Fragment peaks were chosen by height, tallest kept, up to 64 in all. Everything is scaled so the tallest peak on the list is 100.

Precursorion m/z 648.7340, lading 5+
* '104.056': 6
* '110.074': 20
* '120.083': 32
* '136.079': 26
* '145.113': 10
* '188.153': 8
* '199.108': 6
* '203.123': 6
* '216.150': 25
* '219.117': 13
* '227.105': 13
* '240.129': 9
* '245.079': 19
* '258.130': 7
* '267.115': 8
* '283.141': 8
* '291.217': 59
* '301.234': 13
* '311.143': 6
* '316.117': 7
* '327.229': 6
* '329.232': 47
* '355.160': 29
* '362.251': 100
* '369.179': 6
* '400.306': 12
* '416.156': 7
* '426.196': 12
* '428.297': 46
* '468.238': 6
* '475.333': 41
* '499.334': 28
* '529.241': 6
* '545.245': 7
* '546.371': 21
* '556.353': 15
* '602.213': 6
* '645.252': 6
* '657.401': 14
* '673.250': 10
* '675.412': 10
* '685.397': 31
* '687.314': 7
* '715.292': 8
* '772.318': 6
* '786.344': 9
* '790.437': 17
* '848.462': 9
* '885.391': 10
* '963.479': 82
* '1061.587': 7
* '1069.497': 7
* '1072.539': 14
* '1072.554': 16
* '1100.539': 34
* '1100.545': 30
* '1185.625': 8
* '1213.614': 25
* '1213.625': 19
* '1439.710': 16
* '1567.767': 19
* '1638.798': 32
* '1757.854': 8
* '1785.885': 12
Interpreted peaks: 291.217 is y1, 362.251 is y2, 475.333 is y3, 546.371 is y4, 675.412 is y5, 790.437 is y6, 1061.587 is y9, 216.150 is b1, 329.232 is b2, 428.297 is b3, 499.334 is b4, 556.353 is b5, 685.397 is b6, 848.462 is b7, 963.479 is b8, 1100.545 is b9, 1213.625 is b10, 1439.710 is b12, 1567.767 is b13, 1638.798 is b14, 1785.885 is b15, 657.401 is y5-H2O, 188.153 is a1, 301.234 is a2, 400.306 is a3, 1072.554 is a9, 1185.625 is a10, 355.160 is int(PEQ), 416.156 is int(YDH), 426.196 is int(PEQA), 529.241 is int(YDHL), 120.083 is immonium F
Peptide call: (itraq4)-AIVAGEYDHLPEQAFYMVGTIDEALAK(itraq4) - 50% / (itraq4)-AIVAGEYDHLPEQAFYMVGTIDEAIAK(itraq4) - 50%

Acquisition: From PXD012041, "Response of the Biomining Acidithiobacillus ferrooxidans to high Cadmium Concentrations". Origin (species): Acidithiobacillus ferrooxidans ATCC 53993. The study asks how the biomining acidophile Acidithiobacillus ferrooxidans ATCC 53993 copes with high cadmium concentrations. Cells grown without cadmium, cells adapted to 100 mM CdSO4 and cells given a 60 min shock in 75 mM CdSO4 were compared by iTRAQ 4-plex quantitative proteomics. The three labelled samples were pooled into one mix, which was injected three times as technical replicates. Sample conditions: strain: ATCC 53993; material: cells; itraq mix: control (114), adapted to 100 mM CdSO4 (115), 60 min shock in 75 mM CdSO4 (116). The proteins underwent trypsin digestion. Instrument | TripleTOF 5600.